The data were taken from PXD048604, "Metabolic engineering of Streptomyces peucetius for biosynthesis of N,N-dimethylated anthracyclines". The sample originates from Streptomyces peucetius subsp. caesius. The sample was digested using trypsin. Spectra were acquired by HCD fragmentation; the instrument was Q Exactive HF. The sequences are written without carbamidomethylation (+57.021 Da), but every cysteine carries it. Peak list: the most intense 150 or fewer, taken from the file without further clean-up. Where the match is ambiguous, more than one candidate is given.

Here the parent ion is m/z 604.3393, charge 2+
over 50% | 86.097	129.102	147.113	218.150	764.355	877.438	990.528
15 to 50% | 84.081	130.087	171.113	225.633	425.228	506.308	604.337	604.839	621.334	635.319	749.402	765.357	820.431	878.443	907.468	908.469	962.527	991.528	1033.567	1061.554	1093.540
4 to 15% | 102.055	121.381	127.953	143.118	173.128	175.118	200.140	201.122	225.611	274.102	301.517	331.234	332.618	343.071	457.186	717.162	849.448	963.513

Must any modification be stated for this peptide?
Nope.

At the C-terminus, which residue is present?
Lysine (K).

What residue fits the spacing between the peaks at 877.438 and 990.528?
A gap of 113.090 fits leucine or isoleucine (L/I), residue mass 113.084.

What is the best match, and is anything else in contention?
1. SIRYDELLAK | 0.99

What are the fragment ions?
877.44 [b7+], 86.10 [L/I immonium], 147.11 [y1+], 764.36 [b6+], 129.10 [y1-H2O+], 990.53 [b8+], 218.15 [y2+], 84.08 [K-NH3 immonium], 130.09 [y1-NH3+], 604.34 [parent++], 604.84 [parent++ M+1], 962.53 [a8+], 878.44 [b7+ M+1], 1061.55 [b9+], 635.32 [b5+], 765.36 [b6+ M+1], 1033.57 [a9+], 991.53 [b8+ M+1], 102.06 [E immonium], 200.14 [y2-H2O+], 849.45 [a7+], 201.12 [b2+], 331.23 [y3+], 173.13 [a2+]
Probably co-isolated: IGESAQDFALR/2 at m/z 603.81, with 171.11 [b2+], 175.12 [y1+], 506.31 [y4+], 621.33 [y5+], 820.43 [y7+], 907.47 [y8+]